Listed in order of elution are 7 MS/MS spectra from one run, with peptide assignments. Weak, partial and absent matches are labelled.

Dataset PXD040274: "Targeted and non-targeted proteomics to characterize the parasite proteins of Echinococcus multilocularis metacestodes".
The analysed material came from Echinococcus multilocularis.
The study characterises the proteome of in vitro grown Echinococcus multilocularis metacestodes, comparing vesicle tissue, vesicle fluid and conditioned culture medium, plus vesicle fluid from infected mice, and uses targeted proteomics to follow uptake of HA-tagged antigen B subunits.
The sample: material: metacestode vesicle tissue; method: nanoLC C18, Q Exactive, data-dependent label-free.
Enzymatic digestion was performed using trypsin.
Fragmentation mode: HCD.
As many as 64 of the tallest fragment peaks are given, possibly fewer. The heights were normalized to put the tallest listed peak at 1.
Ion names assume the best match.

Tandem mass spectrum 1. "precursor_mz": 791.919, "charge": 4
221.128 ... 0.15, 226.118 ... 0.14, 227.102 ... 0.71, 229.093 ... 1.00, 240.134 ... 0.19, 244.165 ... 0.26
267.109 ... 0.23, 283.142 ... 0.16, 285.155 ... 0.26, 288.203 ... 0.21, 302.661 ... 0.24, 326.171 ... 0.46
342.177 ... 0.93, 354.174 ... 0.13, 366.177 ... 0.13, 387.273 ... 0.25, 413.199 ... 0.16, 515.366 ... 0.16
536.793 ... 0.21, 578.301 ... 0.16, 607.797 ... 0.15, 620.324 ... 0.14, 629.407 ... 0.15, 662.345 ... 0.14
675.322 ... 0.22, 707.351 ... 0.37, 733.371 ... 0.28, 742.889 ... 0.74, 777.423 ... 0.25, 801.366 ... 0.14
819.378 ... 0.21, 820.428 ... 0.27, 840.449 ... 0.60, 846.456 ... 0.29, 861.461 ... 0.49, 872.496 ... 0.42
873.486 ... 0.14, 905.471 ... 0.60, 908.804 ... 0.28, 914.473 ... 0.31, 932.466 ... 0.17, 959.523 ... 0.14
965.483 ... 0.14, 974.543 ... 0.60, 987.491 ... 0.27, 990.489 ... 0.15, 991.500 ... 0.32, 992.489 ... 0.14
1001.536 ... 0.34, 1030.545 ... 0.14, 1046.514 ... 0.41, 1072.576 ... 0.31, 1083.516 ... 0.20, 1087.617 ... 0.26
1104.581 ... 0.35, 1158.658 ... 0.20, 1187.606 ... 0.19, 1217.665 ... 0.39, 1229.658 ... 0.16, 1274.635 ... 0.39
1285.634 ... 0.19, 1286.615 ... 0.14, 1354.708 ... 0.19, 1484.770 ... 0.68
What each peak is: [(229.09, "b2"), (342.18, "b3"), (742.89, "y13++"), (227.10, "internal-PE"), (1484.77, "y13"), (905.47, "y16++"), (840.45, "b15++"), (326.17, "internal-PEV"), (872.50, "y7"), (1217.67, "b11"), (1274.64, "y11"), (707.35, "b6"), (1104.58, "b10"), (1001.54, "y8"), (991.50, "b9"), (1072.58, "y9"), (820.43, "b7"), (285.16, "internal-IGN"), (387.27, "y3"), (267.11, "internal-HE"), (536.79, "y9++"), (288.20, "y2"), (1187.61, "y10"), (515.37, "y4"), (578.30, "b5"), (629.41, "y5"), (965.48, "y17-NH3++"), (1030.55, "y18++"), (354.17, "b6++"), (366.18, "internal-VHE")]
Proposed peptide: NNLVHEIGNILHPEVPISDAEENNKVIR selected as M+1
Estimated probability: 99%
Explained intensity: 60%
Protein's organism: Echinococcus multilocularis
Residues whose order the peaks leave open: V4-H5, G8-N9, P13-V15, P16-I17, E22-N23, I27-R28

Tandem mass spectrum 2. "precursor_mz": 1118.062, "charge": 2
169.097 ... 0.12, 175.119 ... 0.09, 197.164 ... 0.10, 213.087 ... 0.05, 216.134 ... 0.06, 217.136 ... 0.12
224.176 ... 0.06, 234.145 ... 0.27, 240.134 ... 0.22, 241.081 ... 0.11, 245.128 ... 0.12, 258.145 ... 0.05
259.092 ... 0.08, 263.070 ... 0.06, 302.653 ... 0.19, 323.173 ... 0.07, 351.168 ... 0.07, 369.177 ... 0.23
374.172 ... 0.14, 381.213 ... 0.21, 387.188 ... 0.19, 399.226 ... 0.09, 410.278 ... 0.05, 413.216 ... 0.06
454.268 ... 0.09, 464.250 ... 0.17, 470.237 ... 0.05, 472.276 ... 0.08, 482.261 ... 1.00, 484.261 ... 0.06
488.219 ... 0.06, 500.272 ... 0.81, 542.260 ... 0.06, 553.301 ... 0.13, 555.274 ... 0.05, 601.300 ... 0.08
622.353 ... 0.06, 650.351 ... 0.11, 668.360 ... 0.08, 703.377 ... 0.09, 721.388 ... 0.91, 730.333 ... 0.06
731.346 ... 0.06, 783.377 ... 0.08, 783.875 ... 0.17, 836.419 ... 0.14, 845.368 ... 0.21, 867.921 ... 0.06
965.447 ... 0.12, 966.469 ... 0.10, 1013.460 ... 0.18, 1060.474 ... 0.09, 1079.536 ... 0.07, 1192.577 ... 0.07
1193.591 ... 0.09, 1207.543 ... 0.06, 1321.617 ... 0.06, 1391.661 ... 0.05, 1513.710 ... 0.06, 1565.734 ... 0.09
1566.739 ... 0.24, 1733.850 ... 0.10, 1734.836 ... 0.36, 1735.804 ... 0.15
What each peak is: [(482.26, "y4"), (721.39, "y7"), (500.27, "b4"), (1734.84, "b16-NH3"), (234.15, "y2"), (1566.74, "y14 isotope"), (369.18, "b3-H2O"), (240.13, "internal-PAA"), (381.21, "y3"), (387.19, "b3"), (783.88, "y14++ isotope"), (464.25, "y4-H2O"), (374.17, "internal-PFE"), (836.42, "y8"), (553.30, "y5"), (169.10, "internal-PA"), (245.13, "internal-PF"), (217.14, "internal-PF-CO"), (965.45, "y9"), (650.35, "b6-H2O"), (241.08, "b2-H2O"), (1733.85, "y16"), (1565.73, "y14"), (703.38, "y7-H2O"), (601.30, "internal-PFENL"), (259.09, "b2"), (668.36, "b6"), (783.38, "y14++"), (472.28, "a4"), (1192.58, "y11"), (413.22, "internal-PAPF"), (216.13, "y2-H2O"), (542.26, "internal-PAPFE"), (1321.62, "y12"), (867.92, "b16-NH3++"), (410.28, "internal-KLPA"), (213.09, "internal-DP"), (258.15, "internal-EK")]
Proposed peptide: EEKLPAPFENLEDPAATFSK selected as M+2
Estimated probability: 80%
Alternatives: EEKLPAPFEN[Deamidated]LEDPAATFSK selected as M+1, 15%
Deamidation and a 13C precursor both add about 1 Da.
Protein's organism: Echinococcus multilocularis

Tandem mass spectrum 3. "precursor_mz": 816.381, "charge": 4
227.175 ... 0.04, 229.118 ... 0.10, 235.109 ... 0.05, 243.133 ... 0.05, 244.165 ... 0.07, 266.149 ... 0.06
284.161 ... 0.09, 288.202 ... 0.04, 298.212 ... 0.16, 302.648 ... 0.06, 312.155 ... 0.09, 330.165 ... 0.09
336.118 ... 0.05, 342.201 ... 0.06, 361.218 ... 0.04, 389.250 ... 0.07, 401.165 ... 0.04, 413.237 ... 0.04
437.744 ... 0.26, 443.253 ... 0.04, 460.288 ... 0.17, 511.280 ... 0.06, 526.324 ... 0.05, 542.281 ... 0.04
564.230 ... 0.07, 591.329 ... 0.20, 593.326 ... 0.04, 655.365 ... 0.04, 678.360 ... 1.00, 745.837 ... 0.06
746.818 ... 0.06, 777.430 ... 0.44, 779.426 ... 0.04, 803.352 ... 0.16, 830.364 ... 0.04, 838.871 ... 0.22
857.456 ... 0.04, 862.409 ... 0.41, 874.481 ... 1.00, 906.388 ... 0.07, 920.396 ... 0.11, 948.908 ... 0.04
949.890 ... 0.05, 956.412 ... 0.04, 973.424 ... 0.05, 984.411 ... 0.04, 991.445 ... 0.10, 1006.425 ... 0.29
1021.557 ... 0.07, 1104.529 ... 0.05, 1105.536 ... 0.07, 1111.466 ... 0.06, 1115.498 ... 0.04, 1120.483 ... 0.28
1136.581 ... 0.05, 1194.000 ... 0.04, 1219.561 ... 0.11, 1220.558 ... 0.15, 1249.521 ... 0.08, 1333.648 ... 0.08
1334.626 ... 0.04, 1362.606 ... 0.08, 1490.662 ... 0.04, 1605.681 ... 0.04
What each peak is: [(874.48, "y8"), (678.36, "y6"), (777.43, "y7"), (1006.43, "b17++"), (1120.48, "b19++"), (437.74, "y8++"), (838.87, "b14++"), (591.33, "y5"), (460.29, "y4"), (803.35, "b13++"), (920.40, "b15++"), (229.12, "internal-DL"), (284.16, "internal-PVS"), (330.17, "b3"), (312.16, "b3-H2O"), (1362.61, "b11"), (1249.52, "b10"), (389.25, "y3"), (1021.56, "y9"), (745.84, "b12++"), (266.15, "internal-PVS-H2O"), (1111.47, "b19-H2O++"), (511.28, "y9++"), (336.12, "internal-YGD"), (1136.58, "y10"), (243.13, "internal-EL"), (235.11, "internal-AY"), (443.25, "b4"), (984.41, "b8"), (948.91, "b16++"), (401.17, "internal-GDLD"), (1194.00, "b20++"), (1490.66, "b12"), (830.36, "b14-NH3++"), (288.20, "y2"), (857.46, "y8-NH3"), (956.41, "a8"), (1605.68, "b13")]
Proposed peptide: LSELEDC[Carbamidomethyl]HQHLQDAYGDLDFPVSMATLR selected as M+2
Estimated probability: 99%
Explained intensity: 74%
Protein's organism: Echinococcus multilocularis
Residues whose order the peaks leave open: L1-E3, E5-H8, Q9-H10, L27-R28

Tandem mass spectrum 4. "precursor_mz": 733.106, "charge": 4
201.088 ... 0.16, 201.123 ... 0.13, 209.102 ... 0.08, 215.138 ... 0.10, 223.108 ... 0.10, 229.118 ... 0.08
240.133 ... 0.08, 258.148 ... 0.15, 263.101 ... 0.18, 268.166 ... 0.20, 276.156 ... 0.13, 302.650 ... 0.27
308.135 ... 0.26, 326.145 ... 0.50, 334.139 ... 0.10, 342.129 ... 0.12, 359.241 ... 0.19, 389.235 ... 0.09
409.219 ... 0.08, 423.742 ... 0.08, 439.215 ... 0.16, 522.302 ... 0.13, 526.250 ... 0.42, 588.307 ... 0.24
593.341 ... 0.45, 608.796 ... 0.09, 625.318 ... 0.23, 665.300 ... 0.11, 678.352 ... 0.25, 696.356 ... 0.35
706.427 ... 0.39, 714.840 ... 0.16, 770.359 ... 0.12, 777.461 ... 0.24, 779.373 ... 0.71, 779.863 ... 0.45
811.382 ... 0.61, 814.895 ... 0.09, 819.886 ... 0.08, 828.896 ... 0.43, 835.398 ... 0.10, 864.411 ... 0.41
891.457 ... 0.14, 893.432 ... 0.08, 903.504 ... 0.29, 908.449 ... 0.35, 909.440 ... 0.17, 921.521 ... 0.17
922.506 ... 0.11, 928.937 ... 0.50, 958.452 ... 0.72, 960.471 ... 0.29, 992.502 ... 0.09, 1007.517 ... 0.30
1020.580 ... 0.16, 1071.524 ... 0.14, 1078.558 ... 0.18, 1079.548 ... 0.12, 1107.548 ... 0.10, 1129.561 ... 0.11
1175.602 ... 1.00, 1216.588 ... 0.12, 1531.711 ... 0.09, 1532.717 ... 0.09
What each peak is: [(958.45, "y8"), (811.38, "y7"), (326.15, "b3"), (928.94, "b17++"), (828.90, "b15++"), (526.25, "y4"), (864.41, "b16++"), (696.36, "y6"), (308.14, "b3-H2O"), (678.35, "y6-H2O"), (625.32, "y5"), (263.10, "internal-FD"), (201.09, "internal-AE"), (439.22, "y3"), (714.84, "b13++"), (258.15, "y2-H2O"), (1071.52, "y9"), (276.16, "y2"), (201.12, "internal-EV-CO"), (770.36, "b14-H2O++"), (342.13, "internal-PDE"), (1216.59, "b11"), (1129.56, "b10"), (334.14, "internal-FDA"), (992.50, "b9"), (608.80, "b11++"), (819.89, "b15-H2O++"), (893.43, "b8"), (229.12, "internal-EV")]
Proposed peptide: TSHPIEVEVHSPDEVAEIFDAVSYEK selected as M+2
Estimated probability: 99%
Explained intensity: 47%
Residues whose order the peaks leave open: T1-H3, P4-E8, P12-D13, E14-V15, E25-K26

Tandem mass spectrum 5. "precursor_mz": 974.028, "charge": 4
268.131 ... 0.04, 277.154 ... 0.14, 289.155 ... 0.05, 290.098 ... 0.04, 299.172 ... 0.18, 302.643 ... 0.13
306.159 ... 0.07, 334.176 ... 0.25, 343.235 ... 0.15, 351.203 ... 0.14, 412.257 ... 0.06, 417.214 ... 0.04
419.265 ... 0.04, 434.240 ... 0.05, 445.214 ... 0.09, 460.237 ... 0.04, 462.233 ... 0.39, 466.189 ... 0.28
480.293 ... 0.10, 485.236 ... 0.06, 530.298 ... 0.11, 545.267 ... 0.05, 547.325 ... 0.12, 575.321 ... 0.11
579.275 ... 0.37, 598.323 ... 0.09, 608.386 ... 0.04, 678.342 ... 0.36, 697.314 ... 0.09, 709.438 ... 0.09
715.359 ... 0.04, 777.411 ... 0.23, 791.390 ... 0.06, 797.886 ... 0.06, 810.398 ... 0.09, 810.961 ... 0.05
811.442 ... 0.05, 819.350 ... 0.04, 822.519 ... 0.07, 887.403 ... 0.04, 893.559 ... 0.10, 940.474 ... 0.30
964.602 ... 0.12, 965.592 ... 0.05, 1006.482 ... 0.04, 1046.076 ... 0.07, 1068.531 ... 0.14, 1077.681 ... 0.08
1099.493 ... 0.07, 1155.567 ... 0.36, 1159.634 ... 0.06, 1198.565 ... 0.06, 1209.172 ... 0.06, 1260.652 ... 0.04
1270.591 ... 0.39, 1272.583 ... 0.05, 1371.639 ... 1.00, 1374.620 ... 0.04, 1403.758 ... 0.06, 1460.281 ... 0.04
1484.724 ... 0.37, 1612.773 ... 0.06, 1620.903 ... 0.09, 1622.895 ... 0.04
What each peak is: [(1155.57, "b11-H2O"), (343.24, "y3"), (277.15, "b2"), (1068.53, "b10-H2O"), (964.60, "y9"), (480.29, "y4"), (893.56, "y8"), (709.44, "y6"), (1620.90, "y15"), (598.32, "internal-PSTAQL"), (1077.68, "y10"), (1046.08, "y19++"), (822.52, "y7"), (1159.63, "y21++"), (485.24, "internal-PSTAQ"), (1209.17, "y22++"), (810.96, "y15++"), (290.10, "internal-SSD"), (608.39, "y5")]
Proposed peptide: YLPDPSTAQLSSDVVNIDLNKPMSEVLAALTKHPVK selected as M+2
Estimated probability: 85%
Explained intensity: 23%
Protein's organism: Echinococcus multilocularis
Residues whose order the peaks leave open: Y1-L2, P3-V14, N16-I17, D18-K21, P22-V26, P34-K36

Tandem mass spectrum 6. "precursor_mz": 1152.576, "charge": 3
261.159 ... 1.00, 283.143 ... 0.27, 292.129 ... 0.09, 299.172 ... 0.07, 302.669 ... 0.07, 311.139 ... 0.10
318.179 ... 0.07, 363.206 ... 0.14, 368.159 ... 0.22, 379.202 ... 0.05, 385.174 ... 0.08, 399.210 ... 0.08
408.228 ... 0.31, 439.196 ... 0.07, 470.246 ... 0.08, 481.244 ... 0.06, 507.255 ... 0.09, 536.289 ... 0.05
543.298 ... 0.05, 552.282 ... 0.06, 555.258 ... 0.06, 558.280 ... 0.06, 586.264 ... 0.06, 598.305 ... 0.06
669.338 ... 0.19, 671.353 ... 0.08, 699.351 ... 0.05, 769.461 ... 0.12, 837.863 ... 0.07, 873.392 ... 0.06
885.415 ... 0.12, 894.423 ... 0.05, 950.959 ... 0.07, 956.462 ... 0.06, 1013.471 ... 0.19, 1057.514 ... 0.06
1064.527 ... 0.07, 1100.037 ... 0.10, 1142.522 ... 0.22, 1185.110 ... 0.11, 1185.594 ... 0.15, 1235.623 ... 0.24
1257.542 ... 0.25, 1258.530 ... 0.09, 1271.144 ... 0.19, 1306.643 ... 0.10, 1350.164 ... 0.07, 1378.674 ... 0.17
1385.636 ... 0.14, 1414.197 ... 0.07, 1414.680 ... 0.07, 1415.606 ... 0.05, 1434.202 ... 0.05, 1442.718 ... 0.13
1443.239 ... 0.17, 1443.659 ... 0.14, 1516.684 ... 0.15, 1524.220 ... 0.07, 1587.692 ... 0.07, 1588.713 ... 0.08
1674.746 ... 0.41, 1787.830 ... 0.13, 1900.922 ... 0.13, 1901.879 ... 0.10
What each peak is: [(261.16, "b2"), (1674.75, "y16"), (408.23, "b3"), (283.14, "internal-FY-CO"), (1257.54, "y12"), (1235.62, "y24++"), (368.16, "internal-FYG"), (1142.52, "y11"), (1013.47, "y10"), (1271.14, "y25++"), (669.34, "y6"), (1378.67, "y28++"), (1516.68, "y14"), (1385.64, "y13"), (1900.92, "y18"), (1787.83, "y17"), (1442.72, "y30++"), (885.42, "y8"), (1185.11, "y23++"), (311.14, "internal-FY"), (1306.64, "y26++"), (1100.04, "y21++"), (292.13, "internal-YGA"), (470.25, "y4"), (399.21, "y3"), (671.35, "a6"), (439.20, "internal-FYGA"), (950.96, "y18++"), (837.86, "y16++"), (1587.69, "y15"), (1064.53, "y20++"), (299.17, "internal-IAN"), (1524.22, "y31++"), (1350.16, "y27++"), (1414.20, "y29++"), (956.46, "y9"), (598.31, "y5"), (481.24, "internal-LFYG"), (894.42, "y17++"), (699.35, "b6"), (1434.20, "y30-NH3++")]
Proposed peptide: FLFYGAGSAATGIANILISAMKDEGASEAQAHSR selected as M+1
Estimated probability: 99%
Explained intensity: 76%
Protein's organism: Echinococcus multilocularis
Residues whose order the peaks leave open: F1-L2, G12-I13, N15-I16, S27-E28, H32-R34

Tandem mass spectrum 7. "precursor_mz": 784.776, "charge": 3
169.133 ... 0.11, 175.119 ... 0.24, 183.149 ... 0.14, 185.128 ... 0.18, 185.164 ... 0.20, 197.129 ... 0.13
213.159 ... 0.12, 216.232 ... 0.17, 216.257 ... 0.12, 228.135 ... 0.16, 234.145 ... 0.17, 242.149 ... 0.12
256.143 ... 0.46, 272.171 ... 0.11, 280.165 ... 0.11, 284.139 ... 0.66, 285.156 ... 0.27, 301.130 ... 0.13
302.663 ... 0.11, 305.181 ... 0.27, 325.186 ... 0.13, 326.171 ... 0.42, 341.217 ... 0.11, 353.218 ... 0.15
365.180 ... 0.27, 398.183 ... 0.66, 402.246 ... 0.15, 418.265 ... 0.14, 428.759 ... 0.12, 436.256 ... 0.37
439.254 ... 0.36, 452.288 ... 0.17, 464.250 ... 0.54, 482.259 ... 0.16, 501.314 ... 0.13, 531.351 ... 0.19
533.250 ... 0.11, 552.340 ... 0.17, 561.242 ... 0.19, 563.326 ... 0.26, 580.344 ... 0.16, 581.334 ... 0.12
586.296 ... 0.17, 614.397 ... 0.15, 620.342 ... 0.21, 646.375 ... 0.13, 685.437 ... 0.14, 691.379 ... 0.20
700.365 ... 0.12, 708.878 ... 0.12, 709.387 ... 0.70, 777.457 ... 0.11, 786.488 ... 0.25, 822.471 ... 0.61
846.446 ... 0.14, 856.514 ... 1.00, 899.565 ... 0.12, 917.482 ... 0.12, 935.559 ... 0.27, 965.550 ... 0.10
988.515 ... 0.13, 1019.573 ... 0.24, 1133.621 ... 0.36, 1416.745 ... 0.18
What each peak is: [(856.51, "y8"), (709.39, "b8"), (398.18, "internal-PWN"), (284.14, "internal-PW"), (822.47, "b9"), (464.25, "b5-H2O"), (256.14, "internal-PW-CO"), (326.17, "b3"), (439.25, "internal-PLDL"), (1133.62, "y10"), (305.18, "y3"), (365.18, "b4-H2O"), (935.56, "b10"), (1019.57, "y9"), (620.34, "b7-H2O"), (691.38, "b8-H2O"), (531.35, "y5"), (561.24, "internal-PWNY"), (185.13, "internal-AI"), (1416.75, "y12"), (452.29, "internal-PVGVV"), (234.15, "y2"), (552.34, "internal-PLDLI"), (228.14, "internal-VGA"), (482.26, "b5"), (353.22, "internal-PVGV"), (418.27, "y4"), (197.13, "internal-PV"), (646.38, "y6"), (301.13, "internal-WN"), (581.33, "b6"), (428.76, "y8++"), (700.37, "y12-NH3++"), (708.88, "y12++"), (242.15, "internal-GAI"), (341.22, "internal-VGAI"), (169.13, "internal-PV-CO")]
Proposed peptide: EPVGVVGAIIPWNYPLDLIASK selected as M+1
Estimated probability: 99%
Explained intensity: 71%
Protein's organism: Echinococcus multilocularis
Residues whose order the peaks leave open: E1-V3, G4-V5, G7-A8, P11-W12, P15-L16, S21-K22